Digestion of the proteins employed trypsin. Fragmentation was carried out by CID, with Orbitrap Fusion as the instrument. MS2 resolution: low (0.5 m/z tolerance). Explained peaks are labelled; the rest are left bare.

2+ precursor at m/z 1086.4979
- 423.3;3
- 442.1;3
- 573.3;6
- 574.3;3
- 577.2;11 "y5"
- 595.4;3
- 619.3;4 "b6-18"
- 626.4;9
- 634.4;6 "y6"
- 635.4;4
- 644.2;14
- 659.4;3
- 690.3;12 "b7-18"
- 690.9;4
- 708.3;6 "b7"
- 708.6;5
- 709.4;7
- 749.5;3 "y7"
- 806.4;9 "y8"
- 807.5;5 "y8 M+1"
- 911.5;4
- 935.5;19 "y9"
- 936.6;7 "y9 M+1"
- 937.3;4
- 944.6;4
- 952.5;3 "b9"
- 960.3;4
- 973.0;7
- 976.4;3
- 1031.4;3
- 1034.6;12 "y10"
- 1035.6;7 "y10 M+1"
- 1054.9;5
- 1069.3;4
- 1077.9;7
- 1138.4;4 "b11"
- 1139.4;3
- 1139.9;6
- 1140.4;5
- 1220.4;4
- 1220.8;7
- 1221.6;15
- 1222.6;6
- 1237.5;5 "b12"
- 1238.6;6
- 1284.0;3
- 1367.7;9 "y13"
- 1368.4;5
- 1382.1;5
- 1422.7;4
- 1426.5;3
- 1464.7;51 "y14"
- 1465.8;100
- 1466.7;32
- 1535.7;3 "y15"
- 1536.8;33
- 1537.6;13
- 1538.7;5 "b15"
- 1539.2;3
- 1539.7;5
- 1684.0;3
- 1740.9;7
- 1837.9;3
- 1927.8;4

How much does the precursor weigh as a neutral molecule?
With 1.00728 as the proton mass, (m/z − 1.00728) × 2 = 2170.981 Da.

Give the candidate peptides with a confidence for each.
- LDGM(+15.99)GFAPFGEVEGDGMTVVK [0.99]